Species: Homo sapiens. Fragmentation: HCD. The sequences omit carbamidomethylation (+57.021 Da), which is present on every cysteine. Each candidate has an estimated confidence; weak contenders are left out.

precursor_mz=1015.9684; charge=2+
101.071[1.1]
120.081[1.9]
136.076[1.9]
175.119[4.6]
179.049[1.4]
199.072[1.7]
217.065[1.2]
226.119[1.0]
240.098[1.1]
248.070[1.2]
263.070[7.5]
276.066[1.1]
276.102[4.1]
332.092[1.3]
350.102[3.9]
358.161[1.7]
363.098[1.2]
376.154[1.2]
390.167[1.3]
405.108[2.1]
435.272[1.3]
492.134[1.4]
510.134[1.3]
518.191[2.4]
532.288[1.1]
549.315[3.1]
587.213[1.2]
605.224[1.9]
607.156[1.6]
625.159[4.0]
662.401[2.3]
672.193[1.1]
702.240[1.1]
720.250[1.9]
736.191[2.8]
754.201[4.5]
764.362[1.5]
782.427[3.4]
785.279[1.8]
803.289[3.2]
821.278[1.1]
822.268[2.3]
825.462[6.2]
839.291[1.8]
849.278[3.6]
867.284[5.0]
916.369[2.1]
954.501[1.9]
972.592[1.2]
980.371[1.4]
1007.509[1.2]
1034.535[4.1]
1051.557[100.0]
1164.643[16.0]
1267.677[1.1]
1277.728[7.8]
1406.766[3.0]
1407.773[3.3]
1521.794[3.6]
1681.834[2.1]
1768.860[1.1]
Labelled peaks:
- 175.119: y1+ +R
- 435.272: y3+ +FI
- 549.315: y4+ +N
- 662.401: y5+ +L
- 825.462: y6+ +Y
- 954.501: y7+ +E
- 1051.557: y8+ +P
- 1164.643: y9+ +I
- 1277.728: y10+ +L
- 1406.766: y11+ +E
- 1521.794: y12+ +D
- 1681.834: y13+ +C
- 1768.860: y14+ +S
- 263.070: b2+ +M[+15.9949]D
- 350.102: b3+ +S
- 510.134: b4+ +C
- 625.159: b5+ +D
- 754.201: b6+ +E
- 867.284: b7+ +L
- 980.371: b8+ +I
- 532.288: y4-NH3+
- 1034.535: y8-NH3+
- 199.072: b2-CH4SO+
- 332.092: b3-H2O+
- 736.191: b6-H2O+
- 803.289: b7-CH4SO+
- 849.278: b7-H2O+
- 916.369: b8-CH4SO+
- 839.291: a7+
- 248.070: internal SC
- 276.066: internal CD
- 358.161: internal DEL
- 363.098: internal DSC
- 390.167: internal PEY
- 405.108: internal CDE
- 518.191: internal CDEL
- 764.362: internal PEYLNF
- 120.081: immonium F
- 136.076: immonium Y
- 1407.773: y11+ isotope
Top candidate: M[+15.9949]DSCDELIPEYLNFIR - very high
Molecular formula: C88H135N21O30S2 | Mass error: +4.8 ppm | Source protein: Heat shock protein HSP 90-beta (HSP90AB1, P08238) | Protein positions: 363-378 | Neutral mass: 2029.922 Da | Order not fixed by the main ion series: M1-D2, F14-I15